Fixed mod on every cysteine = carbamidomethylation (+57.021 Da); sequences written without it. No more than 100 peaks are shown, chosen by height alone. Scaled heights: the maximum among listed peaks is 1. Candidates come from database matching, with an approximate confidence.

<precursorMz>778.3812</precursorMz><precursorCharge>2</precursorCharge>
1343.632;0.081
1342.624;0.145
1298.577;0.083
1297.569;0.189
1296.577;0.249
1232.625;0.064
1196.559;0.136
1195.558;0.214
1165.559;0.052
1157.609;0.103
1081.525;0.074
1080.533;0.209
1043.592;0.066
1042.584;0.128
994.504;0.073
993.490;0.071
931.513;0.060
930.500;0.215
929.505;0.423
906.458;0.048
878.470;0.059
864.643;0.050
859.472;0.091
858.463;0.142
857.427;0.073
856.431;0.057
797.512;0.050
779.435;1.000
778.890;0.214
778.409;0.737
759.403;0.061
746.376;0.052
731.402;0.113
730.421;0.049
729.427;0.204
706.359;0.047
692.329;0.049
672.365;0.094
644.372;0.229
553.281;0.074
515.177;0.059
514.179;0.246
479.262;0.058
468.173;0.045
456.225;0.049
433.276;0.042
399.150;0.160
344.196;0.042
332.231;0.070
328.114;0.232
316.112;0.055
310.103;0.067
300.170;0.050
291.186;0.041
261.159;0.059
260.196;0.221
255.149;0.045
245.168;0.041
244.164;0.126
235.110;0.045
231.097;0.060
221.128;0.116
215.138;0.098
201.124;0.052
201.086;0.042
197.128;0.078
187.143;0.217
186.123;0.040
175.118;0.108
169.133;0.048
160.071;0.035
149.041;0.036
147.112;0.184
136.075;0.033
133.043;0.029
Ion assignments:
- 147.112: y1
- 260.196: y2
- 729.427: y6
- 858.463: y7
- 929.505: y8
- 1042.584: y9
- 1157.609: y10
- 328.114: b3
- 399.150: b4
- 514.179: b5
- 1296.577: b12
- 310.103: b3-18
- 316.112: internal-EAD
- 515.177: b5 13C
- 859.472: y7 13C
- 930.500: y8 13C
- 1043.592: y9 13C
Rank 1: [Gln->pyro-Glu]-QSEADLAETRPDLK
Match probability: 0.99
Competing matches: n/a
Modified residues: cyclisation to pyroglutamate on the N-terminus | Intensity explained: 31% | Bond coverage: 8 of 13 | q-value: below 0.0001 | Protein: Layilin (LAYN, Q6UX15) | Residues the ladder does not order: Q1-E3, T9-D12

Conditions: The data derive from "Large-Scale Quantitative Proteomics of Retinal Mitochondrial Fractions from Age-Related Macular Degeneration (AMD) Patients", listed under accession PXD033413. Sampled organism(s): Homo sapiens. The sample: material: retinal pigment epithelium, organelle-enriched fraction; clinical group: early AMD (Minnesota Grading System stage 2). Protease used: trypsin. The spectra were recorded on Orbitrap Fusion Lumos.